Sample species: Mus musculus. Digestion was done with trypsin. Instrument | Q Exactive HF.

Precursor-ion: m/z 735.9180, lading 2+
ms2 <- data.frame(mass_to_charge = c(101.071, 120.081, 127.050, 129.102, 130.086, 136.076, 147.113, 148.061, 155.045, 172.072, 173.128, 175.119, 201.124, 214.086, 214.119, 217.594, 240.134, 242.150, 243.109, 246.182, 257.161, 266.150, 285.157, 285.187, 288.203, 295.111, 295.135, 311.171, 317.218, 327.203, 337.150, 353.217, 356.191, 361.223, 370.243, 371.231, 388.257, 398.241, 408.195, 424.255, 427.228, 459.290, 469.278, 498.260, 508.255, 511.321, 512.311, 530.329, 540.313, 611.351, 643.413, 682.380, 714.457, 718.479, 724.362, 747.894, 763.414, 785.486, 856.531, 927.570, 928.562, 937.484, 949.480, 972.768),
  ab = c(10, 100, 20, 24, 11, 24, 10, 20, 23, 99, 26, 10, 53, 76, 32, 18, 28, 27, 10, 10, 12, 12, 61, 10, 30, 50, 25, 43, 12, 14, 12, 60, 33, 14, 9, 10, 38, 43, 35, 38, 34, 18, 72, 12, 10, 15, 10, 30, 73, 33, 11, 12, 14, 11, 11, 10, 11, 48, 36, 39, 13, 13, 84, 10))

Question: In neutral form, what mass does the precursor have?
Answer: With 1.00728 as the proton mass, (m/z − 1.00728) × 2 = 1469.821 Da.

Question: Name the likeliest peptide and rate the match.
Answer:
1) GNLSTAAAAALAAAAVK (prob. 99%)

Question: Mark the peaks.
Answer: [(147.113, "y1"), (246.182, "y2"), (317.218, "y3"), (388.257, "y4"), (459.290, "y5"), (530.329, "y6"), (643.413, "y7"), (714.457, "y8"), (785.486, "y9"), (856.531, "y10"), (927.570, "y11"), (172.072, "b2"), (285.157, "b3"), (129.102, "y1-H2O"), (130.086, "y1-NH3"), (370.243, "y4-H2O"), (371.231, "y4-NH3"), (155.045, "b2-NH3"), (257.161, "a3"), (214.119, "internal-AAA"), (242.150, "internal-AAV"), (327.203, "internal-AAAL")]

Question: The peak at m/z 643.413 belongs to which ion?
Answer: At m/z 643.413 the ion is y7, which denotes the last 7 residues (LAAAAVK), charge 1+.

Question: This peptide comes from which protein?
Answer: SWI/SNF complex subunit SMARCC2 (Smarcc2, Q6PDG5), residues 856 to 872.

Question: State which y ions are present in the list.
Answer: y1, y2, y3, y4, y5, y6, y7, y8, y9, y10 and y11.

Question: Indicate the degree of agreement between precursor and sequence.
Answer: Theoretical m/z = 735.9174, thus error = +0.9 ppm.